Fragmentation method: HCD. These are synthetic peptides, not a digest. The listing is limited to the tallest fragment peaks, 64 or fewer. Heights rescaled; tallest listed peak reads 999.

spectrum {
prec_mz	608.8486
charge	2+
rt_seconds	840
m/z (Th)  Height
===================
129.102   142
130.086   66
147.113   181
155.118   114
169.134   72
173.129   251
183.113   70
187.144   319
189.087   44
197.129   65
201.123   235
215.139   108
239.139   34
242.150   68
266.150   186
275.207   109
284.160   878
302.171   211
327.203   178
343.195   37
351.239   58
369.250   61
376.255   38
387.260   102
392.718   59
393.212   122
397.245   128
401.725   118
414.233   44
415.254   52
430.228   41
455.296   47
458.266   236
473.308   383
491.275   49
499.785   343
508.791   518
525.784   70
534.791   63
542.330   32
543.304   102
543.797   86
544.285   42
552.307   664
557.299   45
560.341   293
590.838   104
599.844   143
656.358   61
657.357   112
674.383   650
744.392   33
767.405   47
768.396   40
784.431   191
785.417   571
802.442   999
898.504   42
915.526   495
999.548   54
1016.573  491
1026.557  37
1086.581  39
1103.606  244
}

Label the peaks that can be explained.
147.11,y1 +K
275.21,y2 +K
376.26,y3 +T
473.31,y4 +P
560.34,y5 +S
674.38,y6 +N
802.44,y7 +Q
401.73,y7^2
915.53,y8 +I
458.27,y8^2
1016.57,y9 +T
508.79,y9^2
1103.61,y10 +S
552.31,y10^2
201.12,b2 +LS
302.17,b3 +T
415.25,b4 +I
657.36,b6 +QN
744.39,b7 +S
129.10,y1-18
130.09,y1-17
455.30,y4-18
542.33,y5-18
784.43,y7-18
785.42,y7-17
392.72,y7-18^2
393.21,y7-17^2
898.50,y8-17
999.55,y9-17
499.79,y9-18^2
1086.58,y10-17
543.80,y10-17^2
183.11,b2-18
284.16,b3-18
397.25,b4-18
173.13,a2
387.26,a4
599.84,precursor-18^2
187.14,internal-TI-28
189.09,internal-ST
197.13,internal-TI-18
215.14,internal-TI
242.15,internal-IQ
327.20,internal-PTK
343.20,internal-TIQ
414.23,internal-SPTK
430.23,internal-STIQ

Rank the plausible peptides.
* LSTIQNSPTKK: 99%

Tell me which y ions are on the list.
y1, y2, y3, y4, y5, y6, y7, y8, y9 and y10.

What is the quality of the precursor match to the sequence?
The m/z should be 608.8484 in theory, so the error is +0.3 ppm.

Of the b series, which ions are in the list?
b2, b3, b4, b6 and b7.